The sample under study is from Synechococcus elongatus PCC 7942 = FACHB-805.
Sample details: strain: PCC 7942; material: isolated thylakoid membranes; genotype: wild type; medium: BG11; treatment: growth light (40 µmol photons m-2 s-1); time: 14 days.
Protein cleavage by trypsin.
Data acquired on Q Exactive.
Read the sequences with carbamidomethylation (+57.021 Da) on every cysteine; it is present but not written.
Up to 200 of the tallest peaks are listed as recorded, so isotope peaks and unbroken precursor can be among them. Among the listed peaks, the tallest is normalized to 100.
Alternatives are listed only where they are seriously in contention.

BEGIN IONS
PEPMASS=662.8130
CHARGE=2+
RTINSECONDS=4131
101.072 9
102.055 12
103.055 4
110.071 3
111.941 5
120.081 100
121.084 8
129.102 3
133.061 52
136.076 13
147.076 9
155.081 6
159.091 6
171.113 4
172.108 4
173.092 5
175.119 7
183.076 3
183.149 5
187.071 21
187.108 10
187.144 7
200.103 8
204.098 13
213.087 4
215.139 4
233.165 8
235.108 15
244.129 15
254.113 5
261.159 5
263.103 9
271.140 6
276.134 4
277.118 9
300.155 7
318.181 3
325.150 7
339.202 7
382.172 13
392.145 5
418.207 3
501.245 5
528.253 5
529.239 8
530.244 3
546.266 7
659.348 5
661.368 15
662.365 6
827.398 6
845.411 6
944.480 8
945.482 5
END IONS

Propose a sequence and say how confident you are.
QAAAGFLADFEAN
P(correct): 99%

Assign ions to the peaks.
[(101.072, "a1"), (102.055, "immonium E"), (120.081, "immonium F"), (121.084, "immonium F iso1"), (133.061, "y1"), (172.108, "a2"), (183.076, "b2-NH3"), (187.071, "y2-NH3"), (200.103, "b2"), (204.098, "y2"), (233.165, "internal-FL-CO"), (235.108, "internal-DF-CO"), (254.113, "b3-NH3"), (261.159, "internal-FL"), (263.103, "internal-DF"), (271.140, "b3"), (276.134, "internal-AGF"), (277.118, "internal-FE"), (300.155, "internal-LAD"), (318.181, "internal-GFL"), (325.150, "b4-NH3"), (382.172, "b5-NH3"), (392.145, "internal-DFE"), (528.253, "b6-H2O"), (529.239, "b6-NH3"), (530.244, "b6-NH3 iso1"), (546.266, "b6"), (659.348, "b7"), (827.398, "b9-H2O"), (845.411, "b9")]

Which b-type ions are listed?
b2, b3, b6, b7 and b9.

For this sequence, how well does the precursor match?
The error is +1.4 ppm, given a calculated m/z of 662.8120.

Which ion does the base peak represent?
m/z 120.081, ion immonium F, the immonium ion of phenylalanine.